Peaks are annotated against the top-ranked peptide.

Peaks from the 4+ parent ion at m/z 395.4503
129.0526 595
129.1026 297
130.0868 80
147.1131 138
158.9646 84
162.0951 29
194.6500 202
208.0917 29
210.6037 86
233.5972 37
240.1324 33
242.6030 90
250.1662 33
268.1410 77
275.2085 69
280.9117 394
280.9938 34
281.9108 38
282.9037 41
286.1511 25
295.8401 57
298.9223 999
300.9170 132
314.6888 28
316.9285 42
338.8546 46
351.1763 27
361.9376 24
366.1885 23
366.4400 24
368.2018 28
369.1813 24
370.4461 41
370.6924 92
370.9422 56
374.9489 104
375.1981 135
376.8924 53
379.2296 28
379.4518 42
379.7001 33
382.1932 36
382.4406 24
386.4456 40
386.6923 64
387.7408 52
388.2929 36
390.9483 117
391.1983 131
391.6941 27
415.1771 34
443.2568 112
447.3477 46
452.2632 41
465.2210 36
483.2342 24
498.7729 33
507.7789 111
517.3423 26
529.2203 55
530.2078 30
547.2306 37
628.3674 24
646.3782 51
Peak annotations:
129.1026	y1-18
130.0868	y1-17
147.1131	y1
194.6500	y3^2
208.0917	b3-18^2
250.1662	y4-18^2
268.1410	b2-18
275.2085	y2
286.1511	b2
314.6888	y5-18^2
379.2296	y6-17^2
379.4518	p-64^4
379.7001	p-64^4+i
387.7408	y6^2
388.2929	y3
390.9483	p-18^4
391.1983	p-17^4
415.1771	b3-18
443.2568	y7-18^2
452.2632	y7^2
483.2342	b4-64
507.7789	y8-18^2
529.2203	b4-18
530.2078	b4-17
547.2306	b4
628.3674	y5-18
646.3782	y5
Possible peptides:
  ERM[Oxidation]NEEKEELKK (near certain, 99%)
Theoretical neutral mass: 1577.7719 Da
Precursor mass error: +0.1 ppm
Share of listed intensity explained: 34%
Bond coverage: 8 of 11
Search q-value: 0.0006
Protein match: TNFAIP3-interacting protein 1 (TNIP1, Q15025)
Position in protein: 481-492
Neutral mass: 1577.772 Da
Residues whose order the peaks leave open: E1-R2, M3-N4

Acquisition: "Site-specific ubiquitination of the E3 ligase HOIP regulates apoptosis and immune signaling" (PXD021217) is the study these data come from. The sample under study is from Homo sapiens. Conditions of this sample: strain: HEK293T; material: cells; extract: GST-linear TUBE pulldown, in-gel tryptic digest. The proteins had been digested by trypsin. Spectra were acquired by HCD fragmentation; the instrument was Q Exactive.